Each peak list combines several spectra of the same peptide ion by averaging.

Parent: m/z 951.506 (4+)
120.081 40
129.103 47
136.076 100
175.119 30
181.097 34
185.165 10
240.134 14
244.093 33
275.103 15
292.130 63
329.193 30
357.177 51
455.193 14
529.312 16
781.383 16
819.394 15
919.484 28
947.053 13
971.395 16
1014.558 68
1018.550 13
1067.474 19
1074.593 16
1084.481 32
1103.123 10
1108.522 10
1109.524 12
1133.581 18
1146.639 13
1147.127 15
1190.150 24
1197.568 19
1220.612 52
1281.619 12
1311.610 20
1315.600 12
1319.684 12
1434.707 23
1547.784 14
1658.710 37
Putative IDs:
1. DGFQSNHAGGILGGISSGQKIIAHMALKPTSSITVPGR (prob. 0.90)
PTMs: none; Elemental formula: C165H272N50O51S; Calculated mass: 3801.9948 Da; Bond coverage: 11 of 37; Residues whose order the peaks leave open: D1-G10, G18-K28, P29-I33, T34-V35, P36-G37
What each peak is:
1014.558 → y10
292.130 → a3
120.081 → imm F
1084.481 → b11
329.193 → y3
175.119 → y1
1190.150 → y23²⁺
1311.610 → b14
1197.568 → b12
529.312 → y5
971.395 → b10
819.394 → b18-H2O²⁺
1147.127 → y22²⁺ M+1
1146.639 → y22²⁺
1103.123 → y21²⁺

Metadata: Biological source: Escherichia coli. Spectra were acquired by HCD fragmentation.